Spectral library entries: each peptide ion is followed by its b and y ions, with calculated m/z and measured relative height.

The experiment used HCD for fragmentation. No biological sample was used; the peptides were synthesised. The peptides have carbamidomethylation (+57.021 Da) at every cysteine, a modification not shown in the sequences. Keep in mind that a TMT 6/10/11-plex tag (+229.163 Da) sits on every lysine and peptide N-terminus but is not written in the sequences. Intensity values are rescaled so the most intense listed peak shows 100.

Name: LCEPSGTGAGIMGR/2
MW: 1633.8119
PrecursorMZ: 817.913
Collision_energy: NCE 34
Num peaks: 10
175.119 60 y1
343.254 80 b1
503.285 40 b2
604.324 60 y6
632.328 80 b3
819.414 40 y9
1003.499 100 y11
1132.542 20 y12
1159.562 40 b10
1292.572 20 y13

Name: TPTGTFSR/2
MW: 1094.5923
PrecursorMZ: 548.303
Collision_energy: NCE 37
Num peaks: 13
175.119 51 y1
262.151 3 y2
331.218 61 b1
383.198 4 y7 2+
409.219 4 y3
529.318 6 b3
567.289 8 y5
586.340 12 b4
668.336 8 y6
687.387 33 b5
765.389 100 y7
834.456 13 b6
921.488 13 b7

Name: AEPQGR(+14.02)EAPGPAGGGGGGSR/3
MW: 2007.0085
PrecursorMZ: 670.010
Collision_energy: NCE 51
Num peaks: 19
175.119 49 y1
301.207 55 b1
430.250 100 b2
433.215 9 y5
490.237 9 y6
506.275 6 b7 2+
527.303 12 b3
541.793 8 b8 2+
547.258 14 y7
604.280 35 y8
618.830 33 b10 2+
655.361 19 b4
675.317 25 y9
712.383 13 b5
772.370 21 y10
829.391 25 y11
926.444 41 y12
997.481 12 y13
1126.524 6 y14

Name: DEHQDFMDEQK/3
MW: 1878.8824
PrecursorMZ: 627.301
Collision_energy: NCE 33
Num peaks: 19
306.153 7 b3 2+
345.197 8 b1
370.182 18 b4 2+
376.276 27 y1
427.696 100 b5 2+
474.240 9 b2
501.230 31 b6 2+
504.334 19 y2
566.750 2 b7 2+
611.299 26 b3
624.264 23 b8 2+
633.377 21 y3
688.785 5 b9 2+
748.404 32 y4
854.384 7 b5
879.444 16 y5
1001.453 2 b6
1026.513 7 y6
1141.540 6 y7

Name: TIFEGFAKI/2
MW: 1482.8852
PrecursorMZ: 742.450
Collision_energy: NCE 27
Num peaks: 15
331.218 27 b1
444.302 45 b2
489.360 15 y2
560.397 14 y3
591.370 20 b3
676.903 100 b8 2+
707.465 8 y4
720.413 67 b4
764.487 58 y5
777.434 7 b5
893.529 22 y6
924.503 10 b6
995.540 17 b7
1040.598 34 y7
1153.682 19 y8

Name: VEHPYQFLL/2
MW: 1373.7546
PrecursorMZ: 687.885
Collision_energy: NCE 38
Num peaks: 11
245.186 4 y2
329.239 7 b1
346.700 13 b4 2+
428.232 44 b5 2+
458.281 35 b2
492.261 97 b6 2+
565.795 15 b7 2+
595.340 100 b3
692.393 3 b4
855.456 9 b5
983.515 3 b6

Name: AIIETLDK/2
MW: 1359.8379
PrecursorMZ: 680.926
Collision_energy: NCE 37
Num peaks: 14
301.207 38 b1
376.276 100 y1
414.291 44 b2
491.303 13 y2
527.375 23 b3
604.387 10 y3
656.418 24 b4
705.434 18 y4
757.466 10 b5
834.477 17 y5
870.550 5 b6
947.561 19 y6
985.577 20 b7
1060.645 11 y7

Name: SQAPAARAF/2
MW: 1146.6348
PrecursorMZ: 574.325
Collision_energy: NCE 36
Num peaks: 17
166.086 20 y1
237.123 14 y2
316.679 1 y6 2+
317.202 24 b1
393.224 5 y3
445.261 49 b2
456.267 75 b7 2+
464.262 5 y4
491.785 14 b8 2+
516.298 100 b3
535.299 3 y5
613.351 6 b4
632.352 41 y6
684.388 47 b5
703.389 23 y7
755.425 26 b6
831.447 19 y8

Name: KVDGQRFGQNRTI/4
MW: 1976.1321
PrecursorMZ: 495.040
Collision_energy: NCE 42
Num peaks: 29
132.102 10 y1
233.150 9 y2
294.218 17 b1 2+
343.752 15 b2 2+
381.573 15 b6 3+
389.251 4 y3
401.265 100 b3 2+
429.776 28 b4 2+
430.596 2 b7 3+
431.222 1 y11 3+
449.603 8 b8 3+
492.289 14 b9 3+
493.805 33 b5 2+
496.275 2 y8 2+
503.294 14 y4
530.304 25 b10 3+
560.305 1 y9 2+
582.337 1 b11 3+
587.428 2 b1
588.815 56 y10 2+
631.352 7 y5
645.390 12 b7 2+
673.901 2 b8 2+
688.374 25 y6
695.863 3 y12 2+
737.930 1 b9 2+
794.952 2 b10 2+
801.523 2 b3
835.442 17 y7

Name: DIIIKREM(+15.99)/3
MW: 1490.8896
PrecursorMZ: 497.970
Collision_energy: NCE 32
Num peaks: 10
166.053 13 y1
295.096 5 y2
345.197 49 b1
458.281 69 b2
517.815 8 y6 2+
521.357 100 b5 2+
571.365 90 b3
574.357 44 y7 2+
663.929 15 b7 2+
684.449 13 b4

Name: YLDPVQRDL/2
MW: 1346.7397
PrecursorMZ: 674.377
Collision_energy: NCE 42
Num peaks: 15
132.102 1 y1
247.129 4 y2
393.234 27 b1
403.230 4 y3
506.318 14 b2
531.289 3 y4
551.316 2 b7 2+
608.830 2 b8 2+
621.345 96 b3
718.397 9 b4
727.410 100 y6
817.466 8 b5
842.437 3 y7
945.524 1 b6
955.521 2 y8

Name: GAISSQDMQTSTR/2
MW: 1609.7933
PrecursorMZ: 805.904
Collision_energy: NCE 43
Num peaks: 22
175.119 55 y1
276.167 13 y2
287.192 55 b1
358.229 100 b2
363.199 14 y3
464.246 10 y4
471.313 54 b3
558.345 33 b4
592.305 6 y5
645.377 14 b5
723.345 56 y6
773.435 7 b6
838.372 5 y7
888.462 45 b7
966.431 2 y8
1019.503 6 b8
1053.463 3 y9
1140.495 7 y10
1147.562 2 b9
1253.579 2 y11
1324.616 1 y12
1436.689 3 b12

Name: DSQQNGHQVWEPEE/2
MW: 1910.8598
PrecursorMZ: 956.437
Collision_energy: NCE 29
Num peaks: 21
277.103 6 y2
345.197 14 b1
374.156 72 y3
432.229 3 b2
498.738 32 b7 2+
503.198 3 y4
560.288 3 b3
562.768 100 b8 2+
612.302 82 b9 2+
688.346 6 b4
705.342 29 b10 2+
769.863 94 b11 2+
802.389 7 b5
818.389 7 b12 2+
859.411 12 b6
882.911 9 b13 2+
996.470 20 b7
1124.528 21 b8
1223.597 20 b9
1409.676 5 b10
1538.719 14 b11

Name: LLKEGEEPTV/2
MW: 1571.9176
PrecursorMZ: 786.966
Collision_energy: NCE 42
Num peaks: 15
118.086 3 y1
219.134 51 y2
316.187 40 y3
343.254 100 b1
456.338 53 b2
500.334 26 b5 2+
564.855 82 b6 2+
629.376 50 b7 2+
677.903 18 b8 2+
728.427 5 b9 2+
813.596 10 b3
999.660 6 b5
1117.594 4 y8
1128.703 16 b6
1257.745 8 b7